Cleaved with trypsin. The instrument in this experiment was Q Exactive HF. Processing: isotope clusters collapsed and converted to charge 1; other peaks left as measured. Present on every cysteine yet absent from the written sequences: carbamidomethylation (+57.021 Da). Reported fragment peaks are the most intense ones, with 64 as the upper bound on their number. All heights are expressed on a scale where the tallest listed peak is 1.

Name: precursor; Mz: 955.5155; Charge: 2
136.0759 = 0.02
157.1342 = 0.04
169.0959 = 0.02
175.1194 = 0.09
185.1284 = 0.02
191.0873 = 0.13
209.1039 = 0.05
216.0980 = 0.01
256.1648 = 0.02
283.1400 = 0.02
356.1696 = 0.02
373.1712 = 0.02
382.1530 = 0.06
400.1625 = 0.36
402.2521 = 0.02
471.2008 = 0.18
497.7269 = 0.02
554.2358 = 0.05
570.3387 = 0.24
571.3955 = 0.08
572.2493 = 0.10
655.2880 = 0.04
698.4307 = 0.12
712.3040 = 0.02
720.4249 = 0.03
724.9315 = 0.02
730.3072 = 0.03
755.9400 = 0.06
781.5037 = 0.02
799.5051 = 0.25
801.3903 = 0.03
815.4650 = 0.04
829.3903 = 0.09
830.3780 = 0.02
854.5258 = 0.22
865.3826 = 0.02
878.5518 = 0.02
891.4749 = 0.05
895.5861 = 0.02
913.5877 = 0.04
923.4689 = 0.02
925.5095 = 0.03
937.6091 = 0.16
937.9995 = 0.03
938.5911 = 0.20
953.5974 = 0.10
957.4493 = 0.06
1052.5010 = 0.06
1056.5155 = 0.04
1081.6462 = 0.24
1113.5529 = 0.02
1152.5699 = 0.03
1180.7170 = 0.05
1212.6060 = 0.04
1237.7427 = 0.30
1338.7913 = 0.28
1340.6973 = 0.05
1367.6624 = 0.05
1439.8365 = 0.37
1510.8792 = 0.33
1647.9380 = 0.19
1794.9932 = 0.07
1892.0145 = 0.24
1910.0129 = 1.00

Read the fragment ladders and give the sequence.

Precursor: m/z 955.5155; charge: 2+; neutral mass: 1909.016 Da.

y ladder as read from the C-terminus, with water plus a proton (19.018) as the base:
y1 175.1194: +156.1016 = R
y ion 402.2521: +227.1327 = a mass that would fit A + R, or L/I + N, or Q + V
y ion 570.3387: +168.0866 = a mass that would fit A + P
y ion 698.4307: +128.0920 = K
y ion 854.5258: +156.0951 = a mass that would fit R, or G + V
y ion 953.5974: +99.0716 = V
y ion 1081.6462: +128.0488 = Q
y ion 1180.7170: +99.0708 = V
y ion 1237.7427: +57.0257 = G
y ion 1338.7913: +101.0486 = T
y ion 1439.8365: +101.0452 = T
y ion 1510.8792: +71.0427 = A
y ion 1647.9380: +137.0588 = H
y ion 1794.9932: +147.0552 = F
Subtract the last y ion from the whole peptide (MH+): 115.03 = D

With a proton (1.007) as the starting point, the b ladder from the N-terminus reads:
b ion 400.1625: +399.1552 = an unassigned stretch
b ion 471.2008: +71.0383 = A
b ion 572.2493: +101.0485 = T
b ion 829.3903: +257.1410 = a mass that would fit E + K, or R + T
b ion 957.4493: +128.0590 = Q
b ion 1056.5155: +99.0662 = V
b ion 1113.5529: +57.0374 = G
b ion 1212.6060: +99.0531 = V
b ion 1340.6973: +128.0913 = K

Reading, N- to C-terminus: DFHATTGVQVGVK[168.0866][227.1327]R (unresolved stretches are given as masses).

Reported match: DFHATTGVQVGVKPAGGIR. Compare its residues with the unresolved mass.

PA weighs 168.090, for the gap of 168.0866.
GGI weighs 227.127, for the gap of 227.1327.
Total: 1909.017 Da calculated, 1909.016 Da from the precursor.

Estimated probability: 0.99
Fragment matches: [(169.0959, "internal PA"), (175.1194, "y1"), (209.1039, "internal HA"), (256.1648, "internal VGV"), (283.1400, "internal PAGG"), (382.1530, "b3-H2O"), (400.1625, "b3"), (402.2521, "y4"), (471.2008, "b4"), (554.2358, "b5-H2O"), (570.3387, "y6"), (572.2493, "b5"), (655.2880, "b6-H2O"), (698.4307, "y7"), (712.3040, "b7-H2O"), (720.4249, "y15++"), (755.9400, "y16++"), (801.3903, "a8"), (815.4650, "y17-H2O++"), (829.3903, "b8"), (854.5258, "y9"), (953.5974, "y10"), (957.4493, "b9"), (1056.5155, "b10"), (1081.6462, "y11"), (1113.5529, "b11"), (1180.7170, "y12"), (1212.6060, "b12"), (1237.7427, "y13"), (1338.7913, "y14"), (1340.6973, "b13"), (1439.8365, "y15"), (1510.8792, "y16"), (1647.9380, "y17"), (1794.9932, "y18")]